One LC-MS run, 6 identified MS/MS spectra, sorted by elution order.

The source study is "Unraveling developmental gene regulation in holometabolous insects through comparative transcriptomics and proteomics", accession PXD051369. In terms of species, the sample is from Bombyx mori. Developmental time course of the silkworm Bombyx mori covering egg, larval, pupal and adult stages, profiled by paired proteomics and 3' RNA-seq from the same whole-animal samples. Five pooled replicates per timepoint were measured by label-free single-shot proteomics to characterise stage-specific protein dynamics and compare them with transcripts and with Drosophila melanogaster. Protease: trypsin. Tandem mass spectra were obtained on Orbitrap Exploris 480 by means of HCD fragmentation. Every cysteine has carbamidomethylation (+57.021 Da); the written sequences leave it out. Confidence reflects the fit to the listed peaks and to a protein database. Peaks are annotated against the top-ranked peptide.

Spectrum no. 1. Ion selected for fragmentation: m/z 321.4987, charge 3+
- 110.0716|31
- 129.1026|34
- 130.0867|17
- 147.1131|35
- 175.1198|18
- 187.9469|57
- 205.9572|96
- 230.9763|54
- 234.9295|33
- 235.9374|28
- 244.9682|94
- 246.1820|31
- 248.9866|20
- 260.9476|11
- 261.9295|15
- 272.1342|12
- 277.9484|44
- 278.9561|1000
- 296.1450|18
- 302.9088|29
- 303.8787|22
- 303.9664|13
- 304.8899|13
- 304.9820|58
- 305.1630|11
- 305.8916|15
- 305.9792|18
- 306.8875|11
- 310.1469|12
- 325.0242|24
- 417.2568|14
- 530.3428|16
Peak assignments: 147.11 y1, 246.18 y2, 129.10 y1-H2O, 130.09 y1-NH3, 110.07 imm. H
Peptide call: NNHVHDVK (probable, 90%)
Share of listed intensity explained: 8% | Backbone bonds with an ion: 2 of 7 | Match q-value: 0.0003

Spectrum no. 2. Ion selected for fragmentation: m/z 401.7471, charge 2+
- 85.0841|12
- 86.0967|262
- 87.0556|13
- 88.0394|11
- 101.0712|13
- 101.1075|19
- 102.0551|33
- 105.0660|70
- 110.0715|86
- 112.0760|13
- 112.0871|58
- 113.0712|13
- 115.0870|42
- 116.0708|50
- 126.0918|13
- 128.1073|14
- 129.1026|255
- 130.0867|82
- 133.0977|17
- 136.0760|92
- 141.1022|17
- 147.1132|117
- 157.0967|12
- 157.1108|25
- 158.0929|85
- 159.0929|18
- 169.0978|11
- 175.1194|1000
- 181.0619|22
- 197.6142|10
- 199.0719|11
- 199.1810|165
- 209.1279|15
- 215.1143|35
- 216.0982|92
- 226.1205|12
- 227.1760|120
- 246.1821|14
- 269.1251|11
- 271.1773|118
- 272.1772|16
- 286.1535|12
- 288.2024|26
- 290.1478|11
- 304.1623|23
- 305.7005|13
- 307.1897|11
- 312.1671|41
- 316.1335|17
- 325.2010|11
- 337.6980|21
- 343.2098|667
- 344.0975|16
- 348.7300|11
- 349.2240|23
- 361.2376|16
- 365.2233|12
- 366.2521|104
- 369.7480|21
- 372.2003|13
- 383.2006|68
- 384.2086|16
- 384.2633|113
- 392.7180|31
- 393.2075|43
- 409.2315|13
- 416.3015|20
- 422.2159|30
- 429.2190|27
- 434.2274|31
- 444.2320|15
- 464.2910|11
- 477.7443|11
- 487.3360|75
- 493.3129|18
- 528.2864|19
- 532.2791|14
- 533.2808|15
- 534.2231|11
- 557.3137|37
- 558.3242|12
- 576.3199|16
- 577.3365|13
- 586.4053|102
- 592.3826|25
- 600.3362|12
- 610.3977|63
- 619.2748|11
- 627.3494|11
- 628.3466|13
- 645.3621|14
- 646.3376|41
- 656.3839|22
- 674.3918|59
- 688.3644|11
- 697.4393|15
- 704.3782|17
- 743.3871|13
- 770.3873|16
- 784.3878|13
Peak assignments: 147.11 y1, 246.18 y2, 577.34 y5, 674.39 y6, 337.70 y6 2+, 444.23 b4, 557.31 b5, 656.38 b6, 129.10 y1-H2O, 130.09 y1-NH3, 610.40 y6-CH4SO, 305.70 y6-CH4SO 2+, 209.13 b2-NH3, 493.31 b5-CH4SO, 592.38 b6-CH4SO, 101.11 a1, 369.75 parent-CH4SO 2+, 86.10 imm. L/I
Peptide call: KPM[Oxidation]ALVK (probable, 85%); else none of these (outside chance, 15%)
Share of listed intensity explained: 20% | Backbone bonds with an ion: 5 of 6 | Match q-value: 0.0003

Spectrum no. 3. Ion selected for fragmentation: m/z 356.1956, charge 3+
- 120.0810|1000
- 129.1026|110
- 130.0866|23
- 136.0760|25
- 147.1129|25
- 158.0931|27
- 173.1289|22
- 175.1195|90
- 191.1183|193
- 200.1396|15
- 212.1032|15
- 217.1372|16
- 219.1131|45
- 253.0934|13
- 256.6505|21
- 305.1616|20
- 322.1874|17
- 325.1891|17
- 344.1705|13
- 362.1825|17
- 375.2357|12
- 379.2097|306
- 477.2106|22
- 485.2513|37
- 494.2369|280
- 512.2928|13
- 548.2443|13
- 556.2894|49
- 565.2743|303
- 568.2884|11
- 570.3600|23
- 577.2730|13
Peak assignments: 147.11 y1, 570.36 y5, 129.10 y1-H2O, 130.09 y1-NH3, 217.14 a2
Peptide call: MLDHPNIVK (probable, 90%)
Share of listed intensity explained: 7% | Backbone bonds with an ion: 2 of 8 | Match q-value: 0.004

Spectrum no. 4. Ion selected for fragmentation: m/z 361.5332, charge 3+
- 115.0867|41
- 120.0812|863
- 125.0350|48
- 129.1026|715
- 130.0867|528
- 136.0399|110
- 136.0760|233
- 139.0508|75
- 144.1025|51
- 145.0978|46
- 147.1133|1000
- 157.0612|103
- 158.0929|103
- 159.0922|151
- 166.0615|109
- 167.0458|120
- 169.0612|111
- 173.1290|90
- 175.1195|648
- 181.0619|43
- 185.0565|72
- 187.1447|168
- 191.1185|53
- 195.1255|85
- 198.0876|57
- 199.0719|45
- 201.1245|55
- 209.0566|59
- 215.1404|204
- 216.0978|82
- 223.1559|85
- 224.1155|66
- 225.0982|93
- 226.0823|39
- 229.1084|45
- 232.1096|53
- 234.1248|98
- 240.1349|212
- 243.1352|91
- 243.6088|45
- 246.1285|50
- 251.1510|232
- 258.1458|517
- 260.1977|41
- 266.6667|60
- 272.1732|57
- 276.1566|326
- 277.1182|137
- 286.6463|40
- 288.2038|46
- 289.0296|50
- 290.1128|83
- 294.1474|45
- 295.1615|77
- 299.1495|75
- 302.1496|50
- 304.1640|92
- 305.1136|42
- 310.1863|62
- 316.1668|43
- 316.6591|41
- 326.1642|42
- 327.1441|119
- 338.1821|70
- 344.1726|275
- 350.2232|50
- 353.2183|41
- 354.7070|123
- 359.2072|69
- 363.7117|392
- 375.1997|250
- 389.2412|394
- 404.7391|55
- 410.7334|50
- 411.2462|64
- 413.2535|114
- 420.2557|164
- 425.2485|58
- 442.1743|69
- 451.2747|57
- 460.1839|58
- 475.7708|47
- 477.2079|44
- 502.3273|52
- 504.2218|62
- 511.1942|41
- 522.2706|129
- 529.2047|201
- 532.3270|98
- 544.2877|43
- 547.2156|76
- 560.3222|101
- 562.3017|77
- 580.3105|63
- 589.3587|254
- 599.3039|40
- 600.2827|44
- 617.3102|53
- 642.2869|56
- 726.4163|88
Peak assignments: 147.11 y1, 276.16 y2, 389.24 y3, 195.13 y3 2+, 502.33 y4, 589.36 y5, 726.42 y6, 363.71 y6 2+, 420.26 y7 2+, 129.10 y1-H2O, 130.09 y1-NH3, 258.15 y2-H2O, 354.71 y6-H2O 2+, 411.25 y7-H2O 2+, 475.77 y8-H2O 2+, 226.08 b2-H2O, 477.21 b4-NH3, 216.10 a2, 338.18 internal LHS
Peptide call: NELHSLLEK (secure, 98%)
Share of listed intensity explained: 38% | Backbone bonds with an ion: 7 of 8 | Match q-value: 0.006

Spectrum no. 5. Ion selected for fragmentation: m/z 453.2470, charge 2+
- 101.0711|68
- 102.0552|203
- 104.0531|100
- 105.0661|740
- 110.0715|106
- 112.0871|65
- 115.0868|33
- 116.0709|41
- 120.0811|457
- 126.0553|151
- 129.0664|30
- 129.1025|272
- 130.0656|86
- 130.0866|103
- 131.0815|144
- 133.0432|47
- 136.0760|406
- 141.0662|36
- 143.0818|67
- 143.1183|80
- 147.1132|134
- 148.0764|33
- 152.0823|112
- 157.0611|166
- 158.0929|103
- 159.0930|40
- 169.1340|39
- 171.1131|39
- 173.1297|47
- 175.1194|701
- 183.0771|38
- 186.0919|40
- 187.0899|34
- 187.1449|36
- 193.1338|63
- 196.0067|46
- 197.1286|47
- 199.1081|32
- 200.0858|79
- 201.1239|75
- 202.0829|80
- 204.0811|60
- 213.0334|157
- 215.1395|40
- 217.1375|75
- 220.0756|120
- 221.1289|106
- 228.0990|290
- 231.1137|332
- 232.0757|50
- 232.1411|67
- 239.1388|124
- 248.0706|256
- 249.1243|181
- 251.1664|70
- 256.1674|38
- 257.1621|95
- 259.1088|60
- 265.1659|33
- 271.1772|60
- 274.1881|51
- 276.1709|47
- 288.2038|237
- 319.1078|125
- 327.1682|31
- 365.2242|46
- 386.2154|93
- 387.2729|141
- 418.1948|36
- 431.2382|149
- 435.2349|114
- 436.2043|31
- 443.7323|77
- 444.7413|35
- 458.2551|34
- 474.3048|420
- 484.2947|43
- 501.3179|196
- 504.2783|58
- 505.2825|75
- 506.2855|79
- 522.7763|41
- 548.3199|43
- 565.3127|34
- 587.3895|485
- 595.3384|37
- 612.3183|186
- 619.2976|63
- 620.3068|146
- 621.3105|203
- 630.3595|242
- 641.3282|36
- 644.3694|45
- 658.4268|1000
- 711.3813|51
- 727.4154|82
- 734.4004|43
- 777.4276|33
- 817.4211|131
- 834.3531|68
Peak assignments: 175.12 y1, 274.19 y2, 387.27 y3, 474.30 y4, 587.39 y5, 658.43 y6, 248.07 b2, 319.11 b3, 158.09 y1-NH3, 257.16 y2-NH3, 220.08 a2, 112.09 imm. R-NH3, 133.04 imm. C(cam)
Peptide call: SCALSIVR (secure, 99%)
Share of listed intensity explained: 29% | Backbone bonds with an ion: 6 of 7 | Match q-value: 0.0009

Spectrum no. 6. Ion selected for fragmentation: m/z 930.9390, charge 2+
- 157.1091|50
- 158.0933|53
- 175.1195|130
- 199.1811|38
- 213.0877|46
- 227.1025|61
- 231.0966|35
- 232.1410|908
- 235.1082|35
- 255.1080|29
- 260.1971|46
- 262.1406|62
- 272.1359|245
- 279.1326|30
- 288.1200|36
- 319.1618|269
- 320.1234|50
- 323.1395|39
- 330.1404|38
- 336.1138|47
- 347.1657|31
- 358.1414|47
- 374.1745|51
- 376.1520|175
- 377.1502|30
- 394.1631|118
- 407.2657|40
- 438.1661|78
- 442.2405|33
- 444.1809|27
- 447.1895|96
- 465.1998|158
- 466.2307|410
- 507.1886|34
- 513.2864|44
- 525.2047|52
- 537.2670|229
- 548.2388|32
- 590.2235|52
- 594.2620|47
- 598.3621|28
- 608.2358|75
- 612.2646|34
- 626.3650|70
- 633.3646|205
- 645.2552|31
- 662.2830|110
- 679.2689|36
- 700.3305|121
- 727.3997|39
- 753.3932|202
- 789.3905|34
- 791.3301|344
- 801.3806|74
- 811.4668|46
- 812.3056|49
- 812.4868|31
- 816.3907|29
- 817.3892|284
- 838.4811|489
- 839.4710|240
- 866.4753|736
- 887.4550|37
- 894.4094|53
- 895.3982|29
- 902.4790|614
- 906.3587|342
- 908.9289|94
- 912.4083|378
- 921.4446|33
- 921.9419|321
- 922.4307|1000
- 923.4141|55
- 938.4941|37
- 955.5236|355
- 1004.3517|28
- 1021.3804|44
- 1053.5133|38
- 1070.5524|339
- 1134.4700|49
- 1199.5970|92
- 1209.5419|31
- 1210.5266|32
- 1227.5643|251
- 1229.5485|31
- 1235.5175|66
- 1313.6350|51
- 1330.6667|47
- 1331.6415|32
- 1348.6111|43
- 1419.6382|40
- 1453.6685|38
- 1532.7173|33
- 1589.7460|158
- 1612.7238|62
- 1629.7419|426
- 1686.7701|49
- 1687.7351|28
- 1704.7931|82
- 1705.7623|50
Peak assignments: 175.12 y1, 232.14 y2, 347.17 y3, 548.24 y5, 662.28 y6, 791.33 y7, 906.36 y8, 1021.38 y9, 1134.47 y10, 1235.52 y11, 1348.61 y12, 1419.64 y13, 1532.72 y14, 1589.75 y15, 272.14 b2, 442.24 b4, 626.37 b6, 955.52 b9, 1070.55 b10, 1199.60 b11, 1313.64 b12, 1629.74 b15, 1686.77 b16, 157.11 y1-H2O, 158.09 y1-NH3, 330.14 y3-NH3, 444.18 y4-NH3, 645.26 y6-NH3, 1004.35 y9-NH3, 1687.74 y16-NH3, 255.11 b2-NH3, 938.49 b9-NH3, 1053.51 b10-NH3, 1612.72 b15-NH3, 921.94 parent-H2O 2+, 922.43 parent-NH3 2+
Peptide call: RDGLALTLDDENSNDGR (secure, 99%)
Share of listed intensity explained: 45% | Backbone bonds with an ion: 14 of 16 | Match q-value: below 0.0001